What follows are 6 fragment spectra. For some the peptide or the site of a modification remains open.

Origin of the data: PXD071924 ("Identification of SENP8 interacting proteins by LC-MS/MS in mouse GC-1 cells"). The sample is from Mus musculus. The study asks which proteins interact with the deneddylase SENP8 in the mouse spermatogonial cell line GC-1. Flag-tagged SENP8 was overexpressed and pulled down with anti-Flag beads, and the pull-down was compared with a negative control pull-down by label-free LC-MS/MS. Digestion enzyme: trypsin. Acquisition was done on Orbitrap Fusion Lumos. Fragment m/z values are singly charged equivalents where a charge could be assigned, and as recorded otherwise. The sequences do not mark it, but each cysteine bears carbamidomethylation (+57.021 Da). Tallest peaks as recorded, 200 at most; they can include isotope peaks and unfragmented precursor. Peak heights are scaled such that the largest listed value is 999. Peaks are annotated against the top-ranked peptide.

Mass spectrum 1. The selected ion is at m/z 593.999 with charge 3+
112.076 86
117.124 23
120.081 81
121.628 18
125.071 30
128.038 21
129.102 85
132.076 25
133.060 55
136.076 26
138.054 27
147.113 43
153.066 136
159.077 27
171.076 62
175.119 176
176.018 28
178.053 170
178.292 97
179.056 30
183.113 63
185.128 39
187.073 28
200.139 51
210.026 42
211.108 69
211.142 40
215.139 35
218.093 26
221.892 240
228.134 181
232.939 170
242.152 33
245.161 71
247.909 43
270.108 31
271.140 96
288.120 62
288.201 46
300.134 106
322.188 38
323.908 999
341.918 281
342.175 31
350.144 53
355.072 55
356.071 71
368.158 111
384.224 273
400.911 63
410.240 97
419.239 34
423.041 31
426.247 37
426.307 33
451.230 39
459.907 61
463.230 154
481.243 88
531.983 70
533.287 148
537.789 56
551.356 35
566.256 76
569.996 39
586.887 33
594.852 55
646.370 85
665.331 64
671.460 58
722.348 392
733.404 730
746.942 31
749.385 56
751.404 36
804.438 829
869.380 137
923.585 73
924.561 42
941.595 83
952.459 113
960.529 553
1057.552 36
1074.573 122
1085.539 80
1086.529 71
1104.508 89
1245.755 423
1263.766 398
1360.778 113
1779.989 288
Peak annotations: none made
Peptide: no reliable match
Neutral mass: 1778.975 Da

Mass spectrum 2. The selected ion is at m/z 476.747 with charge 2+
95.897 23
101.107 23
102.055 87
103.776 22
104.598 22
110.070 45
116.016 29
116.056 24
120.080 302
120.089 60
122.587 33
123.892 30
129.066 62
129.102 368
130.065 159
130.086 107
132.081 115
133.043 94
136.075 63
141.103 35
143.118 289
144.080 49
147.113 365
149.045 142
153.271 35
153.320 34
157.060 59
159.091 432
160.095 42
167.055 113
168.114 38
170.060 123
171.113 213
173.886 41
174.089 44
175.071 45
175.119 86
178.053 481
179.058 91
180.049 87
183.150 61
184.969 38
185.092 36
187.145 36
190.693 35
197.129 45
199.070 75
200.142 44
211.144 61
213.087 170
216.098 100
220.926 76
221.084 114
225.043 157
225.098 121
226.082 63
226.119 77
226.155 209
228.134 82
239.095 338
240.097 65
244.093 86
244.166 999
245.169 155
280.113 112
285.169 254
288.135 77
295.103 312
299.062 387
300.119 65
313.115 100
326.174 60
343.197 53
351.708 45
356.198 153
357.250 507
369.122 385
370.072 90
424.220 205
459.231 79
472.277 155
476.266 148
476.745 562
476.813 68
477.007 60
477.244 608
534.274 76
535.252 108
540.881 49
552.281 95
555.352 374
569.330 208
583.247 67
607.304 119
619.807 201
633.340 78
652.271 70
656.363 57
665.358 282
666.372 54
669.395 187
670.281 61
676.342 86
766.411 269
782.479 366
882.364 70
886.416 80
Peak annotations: 147.113: y1; 424.220: y3; 552.281: y4; 665.358: y5; 766.411: y6; 288.135: b2; 129.102: y1-H2O; 130.086: y1-NH3; 535.252: y4-NH3; 101.107: imm. K; 136.075: imm. Y; 159.091: imm. W; 160.095: imm. W M+1
Peptide: WTIQYNK
Confidence in the match: probable, 85%
Could also be: -
Backbone bonds with an ion: 5 of 6; Source protein: C-1-tetrahydrofolate synthase, cytoplasmic (Mthfd1, Q922D8); Residues: 303-309; Neutral mass: 951.479 Da

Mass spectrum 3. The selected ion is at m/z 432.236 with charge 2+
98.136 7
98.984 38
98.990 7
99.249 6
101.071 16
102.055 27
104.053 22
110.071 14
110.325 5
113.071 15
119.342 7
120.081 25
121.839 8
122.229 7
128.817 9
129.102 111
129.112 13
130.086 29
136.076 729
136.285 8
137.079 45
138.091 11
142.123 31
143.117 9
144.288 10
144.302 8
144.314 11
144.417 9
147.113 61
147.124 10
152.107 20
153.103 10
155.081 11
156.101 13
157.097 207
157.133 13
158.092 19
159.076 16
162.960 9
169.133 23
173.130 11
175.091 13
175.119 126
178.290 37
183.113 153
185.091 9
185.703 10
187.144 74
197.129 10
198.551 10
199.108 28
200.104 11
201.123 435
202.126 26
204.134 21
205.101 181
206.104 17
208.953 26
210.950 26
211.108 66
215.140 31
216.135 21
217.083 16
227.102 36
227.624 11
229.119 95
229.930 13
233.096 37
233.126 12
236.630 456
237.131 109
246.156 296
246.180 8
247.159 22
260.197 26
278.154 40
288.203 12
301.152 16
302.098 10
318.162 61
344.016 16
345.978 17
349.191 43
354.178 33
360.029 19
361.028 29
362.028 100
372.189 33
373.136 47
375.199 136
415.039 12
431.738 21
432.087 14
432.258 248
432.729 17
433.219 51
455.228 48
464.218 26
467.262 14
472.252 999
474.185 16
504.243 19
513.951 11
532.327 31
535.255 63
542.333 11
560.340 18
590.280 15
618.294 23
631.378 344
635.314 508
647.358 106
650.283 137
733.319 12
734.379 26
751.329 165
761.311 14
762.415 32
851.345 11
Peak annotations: 147.113: y1; 260.197: y2; 560.340: y5; 631.378: y6; 762.415: y7; 233.096: b2; 129.102: y1-H2O; 130.086: y1-NH3; 542.333: y5-H2O; 205.101: a2; 101.071: imm. Q; 104.053: imm. M; 206.104: a2 M+1
Peptide: TMAQTAIK
Confidence in the match: likely, 65%
Could also be: -
Neutral mass: 862.457 Da

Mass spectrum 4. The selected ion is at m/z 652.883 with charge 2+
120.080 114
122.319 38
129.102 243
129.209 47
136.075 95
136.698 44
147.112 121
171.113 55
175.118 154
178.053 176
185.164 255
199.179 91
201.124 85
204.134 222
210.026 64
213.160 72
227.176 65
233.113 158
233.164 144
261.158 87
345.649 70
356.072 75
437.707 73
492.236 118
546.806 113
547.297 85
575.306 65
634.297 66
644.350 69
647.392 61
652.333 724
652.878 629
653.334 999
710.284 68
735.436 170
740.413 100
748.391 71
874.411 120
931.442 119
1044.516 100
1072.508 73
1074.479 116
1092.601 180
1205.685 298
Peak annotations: none made
Peptide: unknown
Neutral mass: 1303.751 Da

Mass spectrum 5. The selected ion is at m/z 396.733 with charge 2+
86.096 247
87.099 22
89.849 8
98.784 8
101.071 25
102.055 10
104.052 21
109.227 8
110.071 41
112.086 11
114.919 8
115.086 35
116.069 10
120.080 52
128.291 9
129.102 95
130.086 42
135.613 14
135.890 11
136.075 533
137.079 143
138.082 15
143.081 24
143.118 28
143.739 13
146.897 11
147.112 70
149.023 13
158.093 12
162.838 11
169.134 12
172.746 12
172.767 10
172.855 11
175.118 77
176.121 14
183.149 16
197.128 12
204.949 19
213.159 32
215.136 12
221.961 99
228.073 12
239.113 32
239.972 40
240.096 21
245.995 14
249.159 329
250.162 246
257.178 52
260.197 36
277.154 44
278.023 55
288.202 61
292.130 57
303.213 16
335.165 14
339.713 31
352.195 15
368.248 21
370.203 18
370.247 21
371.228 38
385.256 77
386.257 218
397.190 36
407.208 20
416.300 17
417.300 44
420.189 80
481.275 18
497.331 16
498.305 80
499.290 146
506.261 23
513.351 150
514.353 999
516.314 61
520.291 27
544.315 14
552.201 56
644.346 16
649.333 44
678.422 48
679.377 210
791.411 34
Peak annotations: none made
Peptide: unidentified
Neutral mass: 791.451 Da

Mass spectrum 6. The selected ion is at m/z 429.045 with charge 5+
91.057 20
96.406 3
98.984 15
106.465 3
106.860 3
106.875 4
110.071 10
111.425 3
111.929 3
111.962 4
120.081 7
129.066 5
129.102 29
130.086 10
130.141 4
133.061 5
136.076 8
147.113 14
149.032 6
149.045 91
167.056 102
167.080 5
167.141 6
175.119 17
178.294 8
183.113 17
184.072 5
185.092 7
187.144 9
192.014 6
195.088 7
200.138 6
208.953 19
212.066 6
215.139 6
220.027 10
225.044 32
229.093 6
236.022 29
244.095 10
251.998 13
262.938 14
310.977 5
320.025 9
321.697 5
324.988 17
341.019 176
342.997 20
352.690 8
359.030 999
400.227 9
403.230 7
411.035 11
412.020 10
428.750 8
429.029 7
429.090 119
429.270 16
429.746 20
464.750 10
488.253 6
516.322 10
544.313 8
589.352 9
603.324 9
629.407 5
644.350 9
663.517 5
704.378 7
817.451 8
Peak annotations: none made
Peptide: unknown
Neutral mass: 2140.189 Da